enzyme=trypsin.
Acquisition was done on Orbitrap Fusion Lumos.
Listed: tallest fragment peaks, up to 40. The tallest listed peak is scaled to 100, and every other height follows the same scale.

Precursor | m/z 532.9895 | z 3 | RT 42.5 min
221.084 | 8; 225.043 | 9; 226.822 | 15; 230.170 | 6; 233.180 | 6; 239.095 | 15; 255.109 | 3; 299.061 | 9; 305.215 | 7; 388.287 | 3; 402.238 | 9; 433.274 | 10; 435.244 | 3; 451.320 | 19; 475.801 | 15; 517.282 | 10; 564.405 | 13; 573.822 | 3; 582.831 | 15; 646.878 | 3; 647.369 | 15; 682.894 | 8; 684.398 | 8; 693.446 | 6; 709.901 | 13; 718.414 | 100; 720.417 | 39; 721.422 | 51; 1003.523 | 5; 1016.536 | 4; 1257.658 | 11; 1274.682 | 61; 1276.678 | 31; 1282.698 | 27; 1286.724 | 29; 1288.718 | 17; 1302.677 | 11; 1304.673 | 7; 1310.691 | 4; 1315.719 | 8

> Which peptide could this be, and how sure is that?
[TMTpro]-QVDRTELK[TMTpro]
P(correct): 99%

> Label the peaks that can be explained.
305.215	tag ion
402.238	b4^2
433.274	b1
451.320	y1
475.801	y5^2
517.282	b6^2
564.405	y2
573.822	b7^2
647.369	b3
693.446	y3
1016.536	b6-NH3

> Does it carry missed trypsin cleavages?
1 altogether: after R4.

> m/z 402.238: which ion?
m/z: 402.238 | Ion: b4^2 | Description: the first 4 residues (QVDR), charge 2+